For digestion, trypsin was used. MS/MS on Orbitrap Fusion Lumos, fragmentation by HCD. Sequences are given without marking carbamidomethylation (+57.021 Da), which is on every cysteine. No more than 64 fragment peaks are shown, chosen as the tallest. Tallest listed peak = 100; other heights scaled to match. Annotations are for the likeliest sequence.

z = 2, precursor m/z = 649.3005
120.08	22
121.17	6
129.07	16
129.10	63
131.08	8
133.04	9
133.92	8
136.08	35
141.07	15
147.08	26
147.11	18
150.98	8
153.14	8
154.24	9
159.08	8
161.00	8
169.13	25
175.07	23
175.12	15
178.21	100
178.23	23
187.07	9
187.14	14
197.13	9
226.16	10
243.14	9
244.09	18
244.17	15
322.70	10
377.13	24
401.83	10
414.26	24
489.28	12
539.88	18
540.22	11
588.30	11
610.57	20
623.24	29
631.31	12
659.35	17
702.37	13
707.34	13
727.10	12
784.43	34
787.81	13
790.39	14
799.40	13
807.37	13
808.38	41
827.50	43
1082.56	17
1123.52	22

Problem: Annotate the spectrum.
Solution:
y1 +K	147.11
y4 +DNL	489.28
y5 +W(+31.99)	707.34
y6 +T	808.38
y9 +SDL	1123.52
b2 +SS	175.07
b4 +SD	377.13
y1-H2O	129.10
y6-H2O	790.39
b3-H2O	244.09
a2	147.08

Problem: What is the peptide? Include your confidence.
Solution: SSSDLTW(+31.99)DNLK - good